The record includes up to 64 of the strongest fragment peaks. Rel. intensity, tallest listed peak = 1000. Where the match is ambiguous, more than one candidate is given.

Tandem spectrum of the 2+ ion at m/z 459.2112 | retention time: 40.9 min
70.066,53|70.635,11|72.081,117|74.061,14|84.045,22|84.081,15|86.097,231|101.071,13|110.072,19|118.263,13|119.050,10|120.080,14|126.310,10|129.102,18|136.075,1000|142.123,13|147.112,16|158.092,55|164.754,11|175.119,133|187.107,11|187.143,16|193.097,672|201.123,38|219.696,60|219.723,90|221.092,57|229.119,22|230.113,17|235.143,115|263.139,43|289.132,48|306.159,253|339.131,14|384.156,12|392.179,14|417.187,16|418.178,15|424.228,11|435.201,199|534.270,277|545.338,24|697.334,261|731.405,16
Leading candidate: GYYVEMR - secure
Mods: none; Formula: C41H60N10O12S; Calculated mass: 916.4113 Da; Intensity explained: 82%; Cleavages seen: 5 of 6; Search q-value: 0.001; Measured neutral mass: 916.408 Da; Order not fixed by the main ion series: G1-Y2
Assigned peaks:
70.066,53 (n/a)|70.635,11 (n/a)|72.081,117 (imm(V))|74.061,14 (n/a)|84.045,22 (imm(E-H2O))|84.081,15 (n/a)|86.097,231 (n/a)|101.071,13 (n/a)|110.072,19 (n/a)|118.263,13 (n/a)|119.050,10 (n/a)|120.080,14 (n/a)|126.310,10 (n/a)|129.102,18 (n/a)|136.075,1000 (imm(Y))|142.123,13 (n/a)|147.112,16 (n/a)|158.092,55 (y1-NH3)|164.754,11 (n/a)|175.119,133 (y1)|187.107,11 (n/a)|187.143,16 (n/a)|193.097,672 (a2)|201.123,38 (internal VE-CO)|219.696,60 (n/a)|219.723,90 (n/a)|221.092,57 (b2)|229.119,22 (internal VE)|230.113,17 (n/a)|235.143,115 (internal YV-CO)|263.139,43 (internal YV)|289.132,48 (y2-NH3)|306.159,253 (y2)|339.131,14 (n/a)|384.156,12 (b3)|392.179,14 (internal YVE)|417.187,16 (y3-H2O)|418.178,15 (y3-NH3)|424.228,11 (n/a)|435.201,199 (y3)|534.270,277 (y4)|545.338,24 (n/a)|697.334,261 (y5)|731.405,16 (n/a)

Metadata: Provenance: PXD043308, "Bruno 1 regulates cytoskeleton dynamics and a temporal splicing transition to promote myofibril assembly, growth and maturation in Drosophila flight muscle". The sample under study is from Drosophila melanogaster. Conditions of this sample: material: flight muscle. The proteins were cleaved with trypsin. Instrument: Q Exactive HF, HCD.